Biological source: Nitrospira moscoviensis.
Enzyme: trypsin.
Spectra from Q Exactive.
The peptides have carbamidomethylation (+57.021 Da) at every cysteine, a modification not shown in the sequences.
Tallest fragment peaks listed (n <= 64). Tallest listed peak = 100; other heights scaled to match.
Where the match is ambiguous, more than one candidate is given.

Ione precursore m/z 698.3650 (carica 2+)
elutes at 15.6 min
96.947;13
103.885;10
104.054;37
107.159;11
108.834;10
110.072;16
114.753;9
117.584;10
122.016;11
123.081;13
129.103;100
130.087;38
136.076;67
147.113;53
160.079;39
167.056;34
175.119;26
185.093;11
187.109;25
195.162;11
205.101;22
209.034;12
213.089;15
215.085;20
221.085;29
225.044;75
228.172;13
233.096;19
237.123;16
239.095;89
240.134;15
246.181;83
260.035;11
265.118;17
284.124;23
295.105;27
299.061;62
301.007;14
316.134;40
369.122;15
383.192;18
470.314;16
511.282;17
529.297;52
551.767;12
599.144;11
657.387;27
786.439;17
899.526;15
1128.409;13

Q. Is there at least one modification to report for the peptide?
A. No, none to report.

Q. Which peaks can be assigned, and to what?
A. 104.054 (M immonium) | 129.103 (y1-H2O) | 130.087 (y1-NH3) | 136.076 (Y immonium) | 147.113 (y1) | 205.101 (a2) | 215.085 (b2-H2O) | 228.172 (y2-H2O) | 233.096 (b2) | 246.181 (y2) | 284.124 (internal-PAD) | 316.134 (b3-H2O) | 383.192 (internal-PADV) | 511.282 (y5-H2O) | 529.297 (y5) | 657.387 (y6) | 786.439 (y7) | 899.526 (y8)

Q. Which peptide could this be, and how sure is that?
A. MTTYLEKPADVK
Confidence: confident

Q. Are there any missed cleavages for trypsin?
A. No missed sites.

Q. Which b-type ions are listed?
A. b2.

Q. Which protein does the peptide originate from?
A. Large ribosomal subunit protein uL13 (rplM, A0A0K2GC42), residues 1 to 12.

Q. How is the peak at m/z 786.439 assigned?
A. The ion y7 accounts for m/z 786.439: the last 7 residues (EKPADVK), charge 1+.